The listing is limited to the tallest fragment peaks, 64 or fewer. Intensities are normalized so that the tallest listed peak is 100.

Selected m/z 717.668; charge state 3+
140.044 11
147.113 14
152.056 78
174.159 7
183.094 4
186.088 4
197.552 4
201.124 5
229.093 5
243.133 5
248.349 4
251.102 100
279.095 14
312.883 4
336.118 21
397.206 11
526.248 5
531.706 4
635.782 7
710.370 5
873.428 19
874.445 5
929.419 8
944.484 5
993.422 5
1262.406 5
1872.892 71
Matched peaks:
- y1, 147.113
- int(IE), 243.133
- a2, 251.102
- b2, 279.095
- b3, 336.118
- y3, 397.206
- y4, 526.248
- y6, 710.370
- y7, 873.428
- y16, 1872.892
Interpretation: DYGITREEQDAYAIESYK (very likely)
PTMs: none; Molecular formula: C94H139N23O35; Calculated mass: 2149.9804 Da; Share of listed intensity explained: 61%; Bond coverage: 7 of 17; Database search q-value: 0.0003; Source protein: Acetyl-CoA C-acetyltransferase (CELE_T02G5.7, Q22101); Position in protein: 167-184; Species: Caenorhabditis elegans; Measured neutral mass: 2149.982 Da; Order not fixed by the main ion series: D1-Y2, I4-A11, A13-I14, S16-Y17

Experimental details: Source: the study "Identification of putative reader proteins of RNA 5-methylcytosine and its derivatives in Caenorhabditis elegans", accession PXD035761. The sample analysed here came from Caenorhabditis elegans. Conditions of this sample: material: whole worm lysate, RNA bait pulldown; time: gravid adult; medium: NGM plates with E. coli HB101. Proteins were proteolysed with trypsin. Note that the instrument was Q Exactive. The software merged each recognised isotope cluster into one peak at charge 1.